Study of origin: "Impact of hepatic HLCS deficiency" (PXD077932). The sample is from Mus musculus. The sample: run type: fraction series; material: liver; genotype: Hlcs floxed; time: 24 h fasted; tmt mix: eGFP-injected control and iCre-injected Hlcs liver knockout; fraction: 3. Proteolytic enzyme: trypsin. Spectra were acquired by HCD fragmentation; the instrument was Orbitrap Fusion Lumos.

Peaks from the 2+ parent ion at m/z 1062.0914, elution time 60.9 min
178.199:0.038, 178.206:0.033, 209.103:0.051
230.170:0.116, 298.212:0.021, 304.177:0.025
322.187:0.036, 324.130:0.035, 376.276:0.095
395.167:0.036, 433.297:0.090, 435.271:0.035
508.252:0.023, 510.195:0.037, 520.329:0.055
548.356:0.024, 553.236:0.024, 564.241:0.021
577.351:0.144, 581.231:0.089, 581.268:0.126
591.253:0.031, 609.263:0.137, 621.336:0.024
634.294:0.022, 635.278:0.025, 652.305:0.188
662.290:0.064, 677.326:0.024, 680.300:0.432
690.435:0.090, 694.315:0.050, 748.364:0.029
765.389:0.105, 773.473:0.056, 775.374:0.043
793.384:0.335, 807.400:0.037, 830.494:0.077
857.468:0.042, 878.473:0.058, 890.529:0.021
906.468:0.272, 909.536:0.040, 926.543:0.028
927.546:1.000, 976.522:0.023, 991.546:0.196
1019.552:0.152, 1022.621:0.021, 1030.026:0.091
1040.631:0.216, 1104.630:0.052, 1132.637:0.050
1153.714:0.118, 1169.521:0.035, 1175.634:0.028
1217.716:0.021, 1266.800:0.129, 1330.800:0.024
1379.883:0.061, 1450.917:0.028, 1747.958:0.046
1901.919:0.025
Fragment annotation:
internal HA	209.103
tag ion	230.170
internal AIL	298.212
internal HAI	322.187
internal GEH	324.130
y1	376.276
internal GEHA	395.167
y2	433.297
internal HAIL	435.271
y3	520.329
y4	577.351
a6	581.268
b6-18	591.253
b6	609.263
a7	652.305
b7-18	662.290
b7	680.300
y5	690.435
a8	765.389
y6-64	773.473
b8-18	775.374
b8	793.384
y7-64	830.494
a9	878.473
b9	906.468
y8-64	927.546
y8	991.546
b10	1019.552
y9-64	1040.631
y9	1104.630
b11	1132.637
y10-64	1153.714
y10	1217.716
y11-64	1266.800
y11	1330.800
y12-64	1379.883
y13-64	1450.917
Proposed peptide: VGEGEHAILLLPGM[Oxidation]LGSGK[TMT6plex]
Confidence: medium, 75%
Competing matches: VGEGEHAILLLP[Oxidation]GMLGSGK[TMT6plex] - very low, 25%
Source protein: Serine hydrolase BPHL (Bphl, Q8R164); Protein's organism: Mus musculus